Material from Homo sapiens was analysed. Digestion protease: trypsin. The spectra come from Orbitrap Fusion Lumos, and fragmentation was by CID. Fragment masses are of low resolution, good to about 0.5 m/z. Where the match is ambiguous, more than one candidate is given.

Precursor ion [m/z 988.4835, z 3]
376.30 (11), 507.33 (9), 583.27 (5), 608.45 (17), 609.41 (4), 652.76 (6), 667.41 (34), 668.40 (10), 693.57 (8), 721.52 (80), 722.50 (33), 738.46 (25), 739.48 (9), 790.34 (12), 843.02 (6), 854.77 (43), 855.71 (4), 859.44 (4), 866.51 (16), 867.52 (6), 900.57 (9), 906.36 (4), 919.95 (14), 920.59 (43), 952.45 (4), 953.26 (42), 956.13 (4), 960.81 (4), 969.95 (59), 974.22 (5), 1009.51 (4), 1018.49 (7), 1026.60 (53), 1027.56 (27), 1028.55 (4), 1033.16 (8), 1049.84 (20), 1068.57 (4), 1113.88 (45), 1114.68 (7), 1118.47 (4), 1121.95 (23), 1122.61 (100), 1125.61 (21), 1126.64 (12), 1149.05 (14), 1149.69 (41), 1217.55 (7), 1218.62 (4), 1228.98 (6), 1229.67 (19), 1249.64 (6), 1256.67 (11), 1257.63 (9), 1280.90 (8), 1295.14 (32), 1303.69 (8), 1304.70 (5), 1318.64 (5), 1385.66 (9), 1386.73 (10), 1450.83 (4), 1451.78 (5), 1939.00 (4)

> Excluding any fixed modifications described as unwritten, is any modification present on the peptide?
Yes. What should be reported: a TMT 6/10/11-plex tag on the N-terminus, carbamidomethylation on C17, carbamidomethylation on C20 and a TMT 6/10/11-plex tag on K22.

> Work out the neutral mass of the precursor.
Multiplying (m/z − 1.00728) by 3 gives a neutral mass of 2962.429 Da.

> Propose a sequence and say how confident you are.
1. (tmt)-HLGAIPPESGDFQEMVC(cam)QAC(cam)MK(tmt) 99%

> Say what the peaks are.
y1 376.30, y2 507.33, y3 667.41, y4 738.46, y5 866.51, y6 1026.60, y7 1125.61, y8 1256.67, y9 1385.66, y17^2+ 1121.95, b4 608.45, b5 721.52, b11 1303.69, b11^2+ 652.76, b12 1450.83, b13^2+ 790.34, b14^2+ 854.77, b15^2+ 919.95, b16^2+ 969.95, b17^2+ 1049.84, b18^2+ 1113.88, b19^2+ 1149.05, b20^2+ 1228.98, y6-NH3 1009.51, b4 M+1 609.41, y3 M+1 668.40, b5 M+1 722.50, y4 M+1 739.48, y5 M+1 867.52, y6 M+1 1027.56, y7 M+1 1126.64, y8 M+1 1257.63, b11 M+1 1304.70